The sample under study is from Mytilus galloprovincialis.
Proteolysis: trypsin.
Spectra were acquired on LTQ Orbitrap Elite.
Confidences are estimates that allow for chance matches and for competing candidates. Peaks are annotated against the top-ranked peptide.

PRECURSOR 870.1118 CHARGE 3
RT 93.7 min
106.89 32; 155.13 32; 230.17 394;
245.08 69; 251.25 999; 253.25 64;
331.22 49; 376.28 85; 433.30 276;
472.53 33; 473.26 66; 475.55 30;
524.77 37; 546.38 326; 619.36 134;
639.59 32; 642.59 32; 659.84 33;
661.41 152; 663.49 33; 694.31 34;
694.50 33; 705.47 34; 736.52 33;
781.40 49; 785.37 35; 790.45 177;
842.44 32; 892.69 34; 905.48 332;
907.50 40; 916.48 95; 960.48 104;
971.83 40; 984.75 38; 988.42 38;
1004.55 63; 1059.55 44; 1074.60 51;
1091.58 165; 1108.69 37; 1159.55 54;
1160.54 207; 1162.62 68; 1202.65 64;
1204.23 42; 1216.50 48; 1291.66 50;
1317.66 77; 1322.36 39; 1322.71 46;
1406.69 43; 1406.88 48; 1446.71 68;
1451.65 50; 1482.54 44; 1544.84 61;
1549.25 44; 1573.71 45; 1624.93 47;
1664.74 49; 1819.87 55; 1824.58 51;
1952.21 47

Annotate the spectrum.
376.28 [y1], 433.30 [y2], 546.38 [y3], 661.41 [y4], 790.45 [y5], 905.48 [y6], 1004.55 [y7], 1091.58 [y8], 1162.62 [y9], 1291.66 [y10], 1406.69 [y11], 473.26 [b2], 1202.65 [b6], 1317.66 [b7], 1446.71 [b8], 1059.55 [y15-H2O++], 331.22 [a1], 230.17 [tag ion]

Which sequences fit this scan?
[TMT6plex]-ENK[TMT6plex]QDEDEASVDEDIGK[TMT6plex] (confident, 99%)

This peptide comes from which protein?
Heat shock protein 90kDa beta (MGAL_10B062315, A0A8B6H283), residues 23 to 39.

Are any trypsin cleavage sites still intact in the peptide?
The count is 1, after K3.

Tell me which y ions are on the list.
y1, y2, y3, y4, y5, y6, y7, y8, y9, y10 and y11.

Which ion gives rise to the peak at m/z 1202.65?
The annotation at m/z 1202.65 is b6, which stands for the first 6 residues (ENKQDE), charge 1+.